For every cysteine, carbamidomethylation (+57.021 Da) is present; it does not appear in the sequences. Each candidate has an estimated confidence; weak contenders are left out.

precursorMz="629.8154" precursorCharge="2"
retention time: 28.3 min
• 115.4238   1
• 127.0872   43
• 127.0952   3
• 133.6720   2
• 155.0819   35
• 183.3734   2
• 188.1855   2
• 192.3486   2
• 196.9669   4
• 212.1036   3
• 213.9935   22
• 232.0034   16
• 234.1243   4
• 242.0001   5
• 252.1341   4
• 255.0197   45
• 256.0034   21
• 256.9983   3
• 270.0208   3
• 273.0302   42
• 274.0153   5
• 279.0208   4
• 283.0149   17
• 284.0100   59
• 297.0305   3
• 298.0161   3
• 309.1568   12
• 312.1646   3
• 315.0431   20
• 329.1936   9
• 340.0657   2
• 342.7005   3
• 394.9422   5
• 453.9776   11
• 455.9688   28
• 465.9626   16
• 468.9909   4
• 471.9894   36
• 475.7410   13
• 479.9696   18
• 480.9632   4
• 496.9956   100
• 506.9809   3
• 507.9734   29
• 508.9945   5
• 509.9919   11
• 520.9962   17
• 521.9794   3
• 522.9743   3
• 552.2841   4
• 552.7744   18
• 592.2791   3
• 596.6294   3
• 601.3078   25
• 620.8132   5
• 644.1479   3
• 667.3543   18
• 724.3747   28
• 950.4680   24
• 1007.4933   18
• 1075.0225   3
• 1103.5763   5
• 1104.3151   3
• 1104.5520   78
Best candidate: GPPGPQ(+0.98)GPPGSPGR [very high]
Chemical formula: C54H83N17O18 | Matched intensity: 36% | Backbone bonds with an ion: 7 of 13 | Neutral mass: 1257.616 Da
Peak assignments: a2 at 127.0872, b2 at 155.0819, b3-18 at 234.1243, b3 at 252.1341, b4 at 309.1568, y3-17 at 312.1646, y3 at 329.1936, y10^2 at 475.7410, y6-18 at 552.2841, y12^2 at 552.7744, b7 at 592.2791, y13^2 at 601.3078, parent-18^2 at 620.8132, y7 at 667.3543, y8 at 724.3747, y10 at 950.4680, y11 at 1007.4933, y12 at 1104.5520

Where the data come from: Taxonomy: Homo sapiens. Proteins were subjected to digestion with trypsin. The data were collected using HCD fragmentation.